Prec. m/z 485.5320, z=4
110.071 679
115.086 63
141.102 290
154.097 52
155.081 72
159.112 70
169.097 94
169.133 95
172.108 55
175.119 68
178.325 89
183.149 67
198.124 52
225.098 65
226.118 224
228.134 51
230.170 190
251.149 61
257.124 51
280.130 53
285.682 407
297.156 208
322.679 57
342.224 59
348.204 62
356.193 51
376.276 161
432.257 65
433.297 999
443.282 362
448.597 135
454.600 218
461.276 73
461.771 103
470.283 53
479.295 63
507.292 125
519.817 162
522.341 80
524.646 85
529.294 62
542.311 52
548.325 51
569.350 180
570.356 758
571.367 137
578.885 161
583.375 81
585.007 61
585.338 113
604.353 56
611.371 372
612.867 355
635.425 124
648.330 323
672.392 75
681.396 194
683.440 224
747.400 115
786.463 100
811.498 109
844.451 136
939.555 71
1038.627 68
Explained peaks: 433.297 is y2 | 570.356 is y3 | 110.071 is imm. H | 285.682 is y3++ | 612.867 is y9++ | 141.102 is a2 | 226.118 is internal PQ | 683.440 is y4 | 454.600 is y10+++ | 297.156 is b3 | 681.396 is y10++ | 230.170 is intact tag | 569.350 is y8++ | 519.817 is y7++ | 376.276 is y1 | 507.292 is internal PQAPL | 811.498 is y5 | 461.771 is y6-NH3++ | 786.463 is y12++ | 169.097 is b2 | 524.646 is y12+++ | 672.392 is y10-H2O++ | 939.555 is y6 | 1038.627 is y7 | 225.098 is internal HS | 348.204 is internal PLH | 251.149 is internal LH | 342.224 is y4++ | 604.353 is y9-NH3++ | 470.283 is y6++ | 280.130 is b3-NH3 | 198.124 is internal PQ-CO | 356.193 is internal VQQ | 257.124 is internal QQ | 548.325 is y13+++ | 228.134 is internal VQ
Candidates: {"APQAPLHSVVQQLHGK[+229.1629]": "almost certain"}
Mods: a TMT 6/10/11-plex tag on K16
Theoretical neutral mass: 1938.1002 Da
Precursor error: -0.7 ppm
Share of listed intensity explained: 68%
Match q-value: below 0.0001
Order not fixed by the main ion series: A1-P2, P5-L6

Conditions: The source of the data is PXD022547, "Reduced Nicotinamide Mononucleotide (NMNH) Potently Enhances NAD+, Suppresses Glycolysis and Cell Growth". Source organism: Homo sapiens. Experimental condition: material: cultured cells. Cleaved with trypsin. MS/MS on Orbitrap Fusion Lumos, fragmentation by HCD.